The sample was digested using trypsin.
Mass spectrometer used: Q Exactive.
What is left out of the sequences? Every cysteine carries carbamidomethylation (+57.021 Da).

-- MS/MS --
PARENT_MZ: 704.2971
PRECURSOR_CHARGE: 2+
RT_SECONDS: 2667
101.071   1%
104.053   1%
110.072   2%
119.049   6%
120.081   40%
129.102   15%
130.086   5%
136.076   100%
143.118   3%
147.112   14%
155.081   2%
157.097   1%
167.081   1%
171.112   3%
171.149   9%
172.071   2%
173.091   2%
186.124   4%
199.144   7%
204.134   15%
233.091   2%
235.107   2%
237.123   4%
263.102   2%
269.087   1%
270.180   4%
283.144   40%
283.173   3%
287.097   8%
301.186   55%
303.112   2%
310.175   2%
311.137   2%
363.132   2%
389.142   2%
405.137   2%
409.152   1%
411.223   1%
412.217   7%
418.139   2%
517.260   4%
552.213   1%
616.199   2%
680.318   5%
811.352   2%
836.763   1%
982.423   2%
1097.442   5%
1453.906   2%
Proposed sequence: YFDGNMYSEPGK (confident)
Modified residues: none; Calculated mass: 1406.5813 Da; Precursor mass error: -1.1 ppm; Bond coverage: 8 of 11; Measured neutral mass: 1406.580 Da; Residues the ladder does not order: Y1-F2, G4-N5, S8-E9
Assigned peaks: {"147.11": "y1+", "204.13": "y2+", "301.19": "y3+", "517.26": "y5+", "680.32": "y6+", "811.35": "y7+", "982.42": "y9+", "1097.44": "y10+", "311.14": "b2+", "129.10": "y1-H2O+", "130.09": "y1-NH3+", "186.12": "y2-H2O+", "283.17": "y3-H2O+", "412.22": "y4-H2O+", "283.14": "a2+", "155.08": "internal PG", "172.07": "internal GN", "235.11": "internal FD-CO", "263.10": "internal FD", "287.10": "internal DGN", "303.11": "internal GNM", "409.15": "internal NMY", "418.14": "internal DGNM", "104.05": "M immonium", "120.08": "F immonium", "136.08": "Y immonium"}